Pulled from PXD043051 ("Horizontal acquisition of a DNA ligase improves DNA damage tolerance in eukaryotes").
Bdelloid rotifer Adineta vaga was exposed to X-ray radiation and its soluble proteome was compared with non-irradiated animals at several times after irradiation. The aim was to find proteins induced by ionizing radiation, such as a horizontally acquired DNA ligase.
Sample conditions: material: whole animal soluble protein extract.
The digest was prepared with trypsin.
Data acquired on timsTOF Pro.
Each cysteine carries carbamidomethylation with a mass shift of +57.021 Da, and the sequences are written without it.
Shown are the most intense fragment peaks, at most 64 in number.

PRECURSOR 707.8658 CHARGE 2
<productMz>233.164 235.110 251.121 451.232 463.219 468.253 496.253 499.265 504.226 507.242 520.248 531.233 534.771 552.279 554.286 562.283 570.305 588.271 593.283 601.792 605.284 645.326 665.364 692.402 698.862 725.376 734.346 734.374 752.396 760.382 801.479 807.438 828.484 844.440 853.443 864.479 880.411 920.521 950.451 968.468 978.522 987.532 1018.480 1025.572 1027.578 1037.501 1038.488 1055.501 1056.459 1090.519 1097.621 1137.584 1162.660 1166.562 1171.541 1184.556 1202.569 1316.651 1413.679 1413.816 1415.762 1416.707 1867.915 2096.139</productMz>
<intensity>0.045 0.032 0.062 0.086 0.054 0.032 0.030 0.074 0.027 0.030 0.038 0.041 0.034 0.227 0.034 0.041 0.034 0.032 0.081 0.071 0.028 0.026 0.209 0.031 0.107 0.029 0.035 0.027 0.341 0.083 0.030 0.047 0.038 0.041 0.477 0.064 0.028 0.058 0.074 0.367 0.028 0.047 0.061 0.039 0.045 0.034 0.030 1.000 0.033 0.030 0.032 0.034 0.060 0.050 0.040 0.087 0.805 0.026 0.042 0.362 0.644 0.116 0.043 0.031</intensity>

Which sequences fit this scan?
{"VLFSDTSLTFER": 0.99}

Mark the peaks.
235.11  internal FS
451.23  y3
463.22  internal LFSD
552.28  y4
562.28  b5
593.28  y10-NH3 2+
601.79  y10 2+
645.33  b6-H2O
665.36  y5
698.86  precursor-H2O 2+
752.40  y6
853.44  y7
950.45  y8-H2O
968.47  y8
1037.50  y9-H2O
1038.49  y9-NH3
1055.50  y9
1184.56  y10-H2O
1202.57  y10

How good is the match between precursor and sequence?
Calc. m/z 707.8643, error +2.2 ppm.